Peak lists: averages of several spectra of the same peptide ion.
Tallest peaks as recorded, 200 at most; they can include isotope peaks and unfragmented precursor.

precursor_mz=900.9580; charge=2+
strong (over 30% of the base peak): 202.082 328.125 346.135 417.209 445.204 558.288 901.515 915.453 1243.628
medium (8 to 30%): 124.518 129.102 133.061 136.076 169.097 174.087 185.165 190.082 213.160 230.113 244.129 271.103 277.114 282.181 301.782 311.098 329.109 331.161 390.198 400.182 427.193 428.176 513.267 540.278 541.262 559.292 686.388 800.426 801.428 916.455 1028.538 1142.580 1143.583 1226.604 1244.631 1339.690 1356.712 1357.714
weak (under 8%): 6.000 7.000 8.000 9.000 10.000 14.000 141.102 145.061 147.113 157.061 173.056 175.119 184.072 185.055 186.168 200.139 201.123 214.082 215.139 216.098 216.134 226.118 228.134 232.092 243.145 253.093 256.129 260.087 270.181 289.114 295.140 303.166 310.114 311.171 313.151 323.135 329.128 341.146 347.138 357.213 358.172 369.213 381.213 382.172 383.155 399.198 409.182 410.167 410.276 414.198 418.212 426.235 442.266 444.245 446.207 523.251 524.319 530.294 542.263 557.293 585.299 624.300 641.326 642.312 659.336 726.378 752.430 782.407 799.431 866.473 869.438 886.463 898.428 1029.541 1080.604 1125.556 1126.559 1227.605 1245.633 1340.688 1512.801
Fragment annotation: 558.288: b6 | 202.082: b2 | 328.125: b4-H2O | 1243.628: b12 | 915.453: y9 | 445.204: b5 | 346.135: b4 | 417.209: a5 | 1356.712: y13 | 133.061: y1 | 800.426: y8 | 1142.580: y11 | 1244.631: b12 isotope | 185.165: internal-VL-CO | 277.114: y3 | 1357.714: y13 isotope | 428.176: b5-NH3 | 541.262: b6-NH3 | 1028.538: y10 | 559.292: b6 isotope | 213.160: internal-VL | 427.193: b5-H2O | 244.129: internal-SGV | 686.388: y7 | 916.455: y9 isotope | 174.087: a2 | 1143.583: y11 isotope | 190.082: y2 | 282.181: internal-PAL | 329.109: b4-NH3 | 271.103: b3-H2O | 1226.604: b12-NH3 | 169.097: internal-PA | 1339.690: y13-NH3 | 390.198: y4 | 540.278: b6-H2O | 801.428: y8 isotope | 331.161: internal-SSGV | 1245.633: b12 2nd isotope | 1029.541: y10 isotope | 358.172: internal-DNK | 173.056: y2-NH3 | 228.134: internal-NI | 369.213: internal-PALS | 1125.556: y11-NH3 | 641.326: b7-H2O | 216.098: internal-TN | 446.207: b5 isotope | 1340.688: y13-NH3 isotope | 243.145: internal-NK | 898.428: y9-NH3 | 1227.605: b12-NH3 isotope | 886.463: b9 | 659.336: b7 | 530.294: a6 | 426.235: internal-PALSG | 226.118: internal-SGV-H2O | 642.312: b7-NH3 | 186.168: internal-VL-CO isotope | 232.092: internal-SSG | 185.055: b2-NH3 | 418.212: a5 isotope | 289.114: b3 | 542.263: b6-NH3 isotope | 214.082: internal-SSG-H2O | 184.072: b2-H2O | 145.061: internal-SG | 1512.801: y15 | 410.276: internal-KPAL | 200.139: internal-NI-CO | 869.438: b9-NH3 | 329.128: b4-H2O isotope | 215.139: internal-LT | 442.266: internal-LTNI | 347.138: b4 isotope | 201.123: internal-LS | 1126.559: y11-NH3 isotope | 357.213: internal-SGVL | 141.102: internal-PA-CO | 270.181: internal-GVL | 260.087: y3-NH3
Call: NSSGVLTNIDNKPALSGN, probability 0.99
Molecular formula: C74H125N23O29 | Bonds covered: 15 of 17 | Protein match: Outer membrane protein assembly factor BamE (bamE, P0A937) | Taxon: Escherichia coli

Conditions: Sample source (organism): Escherichia coli. Fragmentation type: HCD.